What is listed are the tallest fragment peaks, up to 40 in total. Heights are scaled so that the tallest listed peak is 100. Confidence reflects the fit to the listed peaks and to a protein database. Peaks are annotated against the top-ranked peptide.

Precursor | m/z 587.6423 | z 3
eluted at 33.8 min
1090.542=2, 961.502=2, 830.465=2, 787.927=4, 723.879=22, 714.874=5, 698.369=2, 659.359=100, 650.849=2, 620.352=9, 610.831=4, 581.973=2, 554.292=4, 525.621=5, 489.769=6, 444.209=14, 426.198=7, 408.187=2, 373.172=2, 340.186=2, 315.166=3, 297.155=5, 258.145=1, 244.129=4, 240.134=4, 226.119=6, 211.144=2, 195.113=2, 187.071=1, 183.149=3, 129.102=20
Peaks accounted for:
y6: 620.35
y9++ +MAR: 489.77
y10++ +E: 554.29
y11++ +L: 610.83
y12++ +P: 659.36
y13++ +E: 723.88
y14++ +K: 787.93
y14+++: 525.62
b2 +AD: 187.07
b3 +K: 315.17
b4 +E: 444.21
y8-NH3: 830.47
y9-NH3: 961.50
y10-NH3: 1090.54
y12-NH3++: 650.85
y13-H2O++: 714.87
b3-H2O: 297.16
b4-H2O: 426.20
internal PL-CO: 183.15
internal PP: 195.11
internal PL: 211.14
internal KE-H2O: 240.13
internal DK: 244.13
internal KE: 258.15
internal EPL: 340.19
internal DKE: 373.17
internal PLEMAR: 698.37
Top candidate: ADKEPLEMARPPGPPR 0.90
Molecular formula: C76H125N23O23S; Intensity explained: 88%; Residues whose order the peaks leave open: A1-D2, M8-R10, P11-R16

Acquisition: The sample was prepared from Homo sapiens. For digestion, trypsin was used. The fragments were produced by HCD.